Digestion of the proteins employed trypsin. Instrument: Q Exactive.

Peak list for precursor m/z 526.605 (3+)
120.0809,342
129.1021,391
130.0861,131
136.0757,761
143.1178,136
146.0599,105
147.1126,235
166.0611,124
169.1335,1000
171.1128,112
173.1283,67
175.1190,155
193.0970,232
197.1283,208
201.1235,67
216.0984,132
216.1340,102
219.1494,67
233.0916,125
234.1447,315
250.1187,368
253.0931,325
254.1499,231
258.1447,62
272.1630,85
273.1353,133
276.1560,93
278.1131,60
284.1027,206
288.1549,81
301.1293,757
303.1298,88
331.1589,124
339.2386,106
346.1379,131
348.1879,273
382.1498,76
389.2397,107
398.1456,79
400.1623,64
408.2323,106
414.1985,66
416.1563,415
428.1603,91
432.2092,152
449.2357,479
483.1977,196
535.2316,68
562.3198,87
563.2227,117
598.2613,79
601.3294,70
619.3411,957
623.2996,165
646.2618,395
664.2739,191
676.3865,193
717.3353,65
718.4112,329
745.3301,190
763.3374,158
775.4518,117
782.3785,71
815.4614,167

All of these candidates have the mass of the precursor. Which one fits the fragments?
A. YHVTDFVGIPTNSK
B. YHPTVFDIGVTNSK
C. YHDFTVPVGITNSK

It is C, YHDFTVPVGITNSK.

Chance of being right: 0.99
Peak annotations:
120.0809,Imm-F
129.1021,y1-H2O+
130.0861,y1-NH3+
136.0757,Imm-Y
143.1178,int. GI-CO
147.1126,y1+
169.1335,int. VP-CO
171.1128,int. GI
173.1283,int. TV-CO
197.1283,int. VP
201.1235,int. TV
216.0984,int. TN
216.1340,y2-H2O+
234.1447,y2+
253.0931,int. HD
254.1499,int. PVG
273.1353,a2+
301.1293,b2+
303.1298,int. TNS
331.1589,y3-NH3+
348.1879,y3+
398.1456,b3-H2O+
400.1623,int. HDF
408.2323,y8++
416.1563,b3+
432.2092,y4-NH3+
449.2357,y4+
535.2316,a4+
562.3198,y5+
563.2227,b4+
601.3294,y6-H2O+
619.3411,y6+
646.2618,b5-H2O+
664.2739,b5+
718.4112,y7+
745.3301,b6-H2O+
763.3374,b6+
815.4614,y8+